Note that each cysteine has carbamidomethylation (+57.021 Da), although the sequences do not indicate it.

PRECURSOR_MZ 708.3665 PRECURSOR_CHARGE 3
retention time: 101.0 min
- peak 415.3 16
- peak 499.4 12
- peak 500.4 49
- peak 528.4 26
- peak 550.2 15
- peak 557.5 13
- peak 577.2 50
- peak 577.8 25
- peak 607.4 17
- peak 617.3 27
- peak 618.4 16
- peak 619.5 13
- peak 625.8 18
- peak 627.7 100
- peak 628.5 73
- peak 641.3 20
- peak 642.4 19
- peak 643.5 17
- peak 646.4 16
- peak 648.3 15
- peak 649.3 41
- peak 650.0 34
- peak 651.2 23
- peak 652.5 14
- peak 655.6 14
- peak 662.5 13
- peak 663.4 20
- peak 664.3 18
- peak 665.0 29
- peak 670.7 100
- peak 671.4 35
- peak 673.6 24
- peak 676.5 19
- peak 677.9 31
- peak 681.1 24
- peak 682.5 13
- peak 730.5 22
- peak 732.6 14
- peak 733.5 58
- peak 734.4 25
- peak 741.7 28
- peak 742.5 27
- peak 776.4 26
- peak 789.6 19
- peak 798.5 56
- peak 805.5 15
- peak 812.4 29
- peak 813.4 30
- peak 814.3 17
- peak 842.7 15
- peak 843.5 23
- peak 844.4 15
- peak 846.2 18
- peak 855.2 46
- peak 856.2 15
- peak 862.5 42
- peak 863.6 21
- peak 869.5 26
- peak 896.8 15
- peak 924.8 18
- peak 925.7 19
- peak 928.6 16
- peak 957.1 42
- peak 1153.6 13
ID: IPGM[Oxidation]LIIDTPGHESFSNLR[Label:13C(6)15N(4)] - high, 99%
Formula: C87[13C]6H149N21[15N]4O29S
Calculated mass: 2122.0756 Da
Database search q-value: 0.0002
Source protein: Eukaryotic translation initiation factor 5B (EIF5B, O60841)
Residues: 695-713
Organism: Homo sapiens
Measured neutral mass: 2122.078 Da
Order taken from the database: I7-D8, P10-H12, S16-R19
Peak labels:
499.4 → y4
646.4 → y5 +F
733.5 → y6 +S
862.5 → y7 +E
1153.6 → y10 +PGH
577.2 → y10^2
627.7 → y11^2 +T
798.5 → y14^2 +IID
855.2 → y15^2 +L
928.6 → y16^2 +M[Oxidation]
957.1 → y17^2 +G
670.7 → y18^3 +P
415.3 → b4
528.4 → b5 +L
641.3 → b6 +I
869.5 → b8 +ID
813.4 → b15^2
500.4 → y8^2 or a5
734.4 → y6+i
863.6 → y7+i

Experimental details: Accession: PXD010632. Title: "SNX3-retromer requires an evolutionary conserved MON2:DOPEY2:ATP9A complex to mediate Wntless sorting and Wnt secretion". Sample from Homo sapiens. Sample details: strain: RPE-1; material: cell lysate; extract: GFP nanotrap immunoprecipitation; silac channels: GFP (light), GFP-SNX3 (medium), GFP-SNX12 (heavy). The protease here was trypsin. Setup: LTQ Orbitrap Velos, CID. Low-resolution MS/MS; allow 0.5 m/z on fragment masses.